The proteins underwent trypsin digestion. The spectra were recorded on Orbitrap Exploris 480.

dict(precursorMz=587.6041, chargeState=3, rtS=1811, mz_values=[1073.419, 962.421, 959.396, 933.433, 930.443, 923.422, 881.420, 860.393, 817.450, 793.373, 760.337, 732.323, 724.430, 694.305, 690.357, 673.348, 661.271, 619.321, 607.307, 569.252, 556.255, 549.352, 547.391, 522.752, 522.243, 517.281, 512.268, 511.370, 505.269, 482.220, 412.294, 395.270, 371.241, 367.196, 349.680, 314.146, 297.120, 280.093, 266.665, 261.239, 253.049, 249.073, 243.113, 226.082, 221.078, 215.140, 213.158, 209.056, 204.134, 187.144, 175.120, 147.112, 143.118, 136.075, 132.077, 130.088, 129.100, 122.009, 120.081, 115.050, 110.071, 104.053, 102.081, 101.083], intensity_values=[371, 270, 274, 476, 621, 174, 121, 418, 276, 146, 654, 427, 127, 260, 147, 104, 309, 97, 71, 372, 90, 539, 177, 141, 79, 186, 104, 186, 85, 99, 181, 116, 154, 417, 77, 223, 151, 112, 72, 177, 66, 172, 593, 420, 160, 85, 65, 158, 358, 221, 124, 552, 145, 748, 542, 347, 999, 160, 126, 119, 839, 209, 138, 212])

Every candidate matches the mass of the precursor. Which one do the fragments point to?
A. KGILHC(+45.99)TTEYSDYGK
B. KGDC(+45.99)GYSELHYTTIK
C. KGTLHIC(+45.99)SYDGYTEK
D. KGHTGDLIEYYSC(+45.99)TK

Candidate A.

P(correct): 0.99
Labelled peaks: 110.071 [Imm-H], 130.088 [y1-NH3], 136.075 [Imm-Y], 147.112 [y1], 204.134 [y2], 266.665 [b5-NH3^2], 349.680 [b6^2], 367.196 [y3], 395.270 [b4-NH3], 412.294 [b4], 482.220 [y4], 549.352 [b5], 569.252 [y5], 732.323 [y6], 962.421 [y8]